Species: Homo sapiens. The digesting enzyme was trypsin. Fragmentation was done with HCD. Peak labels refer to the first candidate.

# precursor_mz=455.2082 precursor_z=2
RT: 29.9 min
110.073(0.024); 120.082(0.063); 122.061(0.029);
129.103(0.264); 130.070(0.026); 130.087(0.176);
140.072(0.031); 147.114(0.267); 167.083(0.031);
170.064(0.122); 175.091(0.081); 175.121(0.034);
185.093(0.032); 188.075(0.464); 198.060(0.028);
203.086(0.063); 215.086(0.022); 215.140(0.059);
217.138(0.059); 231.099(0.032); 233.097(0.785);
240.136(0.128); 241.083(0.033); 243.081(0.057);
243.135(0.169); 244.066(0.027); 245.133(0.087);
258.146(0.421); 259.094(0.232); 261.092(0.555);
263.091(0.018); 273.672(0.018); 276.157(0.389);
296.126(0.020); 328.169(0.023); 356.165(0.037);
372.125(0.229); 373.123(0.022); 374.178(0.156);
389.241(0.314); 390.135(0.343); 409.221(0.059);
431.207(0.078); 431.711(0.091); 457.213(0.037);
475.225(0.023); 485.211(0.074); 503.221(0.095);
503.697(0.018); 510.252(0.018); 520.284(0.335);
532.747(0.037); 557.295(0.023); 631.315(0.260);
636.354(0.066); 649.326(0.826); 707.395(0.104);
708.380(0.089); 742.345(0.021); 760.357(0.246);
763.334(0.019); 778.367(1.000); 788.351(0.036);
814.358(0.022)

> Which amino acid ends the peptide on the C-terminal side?
Lysine (K)

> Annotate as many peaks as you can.
778.367 [y6], 649.326 [y5], 233.097 [a2], 261.092 [b2], 258.146 [y2-H2O], 276.157 [y2], 390.135 [b3], 520.284 [y4], 389.241 [y3], 147.114 [y1], 129.103 [y1-H2O], 631.315 [y5-H2O], 760.357 [y6-H2O], 259.094 [internal Q[Deamidated]E], 372.125 [b3-H2O], 130.087 [y1-NH3], 243.135 [internal LE], 374.178 [internal EML], 503.221 [internal Q[Deamidated]EML], 245.133 [internal ML], 217.138 [internal ML-CO], 215.140 [internal LE-CO], 243.081 [b2-H2O], 356.165 [internal EML-H2O], 241.083 [internal Q[Deamidated]E-H2O], 231.099 [internal Q[Deamidated]E-CO], 244.066 [b2-NH3]

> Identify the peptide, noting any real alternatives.
MQ[Deamidated]EMLEK
Confidence in the match: 0.99

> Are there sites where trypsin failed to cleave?
None were missed.

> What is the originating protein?
Septin-1 (SEPTIN1, Q8WYJ6), residues 348 to 354.